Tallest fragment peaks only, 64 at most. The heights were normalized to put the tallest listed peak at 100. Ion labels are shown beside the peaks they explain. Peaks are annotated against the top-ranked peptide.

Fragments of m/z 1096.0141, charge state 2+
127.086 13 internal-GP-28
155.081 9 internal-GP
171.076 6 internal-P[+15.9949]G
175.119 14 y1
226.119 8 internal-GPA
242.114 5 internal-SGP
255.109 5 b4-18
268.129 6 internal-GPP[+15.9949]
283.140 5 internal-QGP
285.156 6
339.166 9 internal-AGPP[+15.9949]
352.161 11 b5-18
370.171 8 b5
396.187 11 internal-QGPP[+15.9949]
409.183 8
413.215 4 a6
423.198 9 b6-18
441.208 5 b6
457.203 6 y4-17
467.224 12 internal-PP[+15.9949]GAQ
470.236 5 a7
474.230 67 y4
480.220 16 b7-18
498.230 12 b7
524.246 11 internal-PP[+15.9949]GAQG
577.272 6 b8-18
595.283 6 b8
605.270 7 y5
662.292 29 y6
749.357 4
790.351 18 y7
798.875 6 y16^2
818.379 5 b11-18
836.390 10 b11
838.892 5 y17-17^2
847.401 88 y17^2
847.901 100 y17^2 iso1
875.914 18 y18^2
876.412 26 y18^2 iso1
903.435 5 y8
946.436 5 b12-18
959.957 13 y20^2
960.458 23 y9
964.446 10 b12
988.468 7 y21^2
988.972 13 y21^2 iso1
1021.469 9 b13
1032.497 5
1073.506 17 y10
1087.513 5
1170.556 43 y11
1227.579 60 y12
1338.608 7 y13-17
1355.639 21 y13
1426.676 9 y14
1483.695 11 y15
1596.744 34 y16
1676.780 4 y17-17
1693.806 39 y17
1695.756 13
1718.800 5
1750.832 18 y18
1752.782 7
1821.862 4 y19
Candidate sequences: {"GASGPAGPP[+15.9949]GAQGPP[+15.9949]GLQGMP[+15.9949]GER": 0.75, "something else": 0.25}
Observed mass: 2190.014 Da

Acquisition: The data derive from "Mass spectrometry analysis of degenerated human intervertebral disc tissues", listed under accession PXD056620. organism=Homo sapiens. Degenerated human intervertebral disc tissues from patients undergoing surgery for low back pain were graded histologically as mild or severe degeneration. Label-free proteomics compared protein abundance between the two groups, with matched plasma also analysed. FFPE sections lysed in SDS/TEAB, sonicated, S-Trap trypsin digestion, R3 desalting; nanoLC (UltiMate 3000) on Q Exactive HF Orbitrap, DDA, label-free. Recorded for this sample: material: intervertebral disc; clinical group: degenerative disc disease. Digestion: trypsin. Acquired on Q Exactive HF with HCD.